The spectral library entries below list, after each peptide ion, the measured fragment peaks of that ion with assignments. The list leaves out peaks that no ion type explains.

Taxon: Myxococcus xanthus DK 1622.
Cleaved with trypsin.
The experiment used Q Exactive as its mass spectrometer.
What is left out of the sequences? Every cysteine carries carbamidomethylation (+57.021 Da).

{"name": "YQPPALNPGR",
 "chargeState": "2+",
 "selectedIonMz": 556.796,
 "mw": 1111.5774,
 "ions": [[84.045, 83, "imm. Q-NH3"], [86.097, 852, "imm. L/I"], [101.071, 87, "imm. Q"], [112.087, 81, "imm. R-NH3"], [136.076, 999, "imm. Y"], [169.096, 98, "internal PA"], [175.119, 282, "y1"], [275.102, 137, "b2-NH3"], [292.130, 193, "b2"], [329.189, 75, "y3"], [362.709, 394, "y7++"], [411.235, 848, "y8++"], [443.238, 52, "y4"], [627.350, 102, "y6"], [724.407, 314, "y7"], [767.383, 75, "b7-NH3"], [821.462, 724, "y8"]]}
Assignment confidence: confident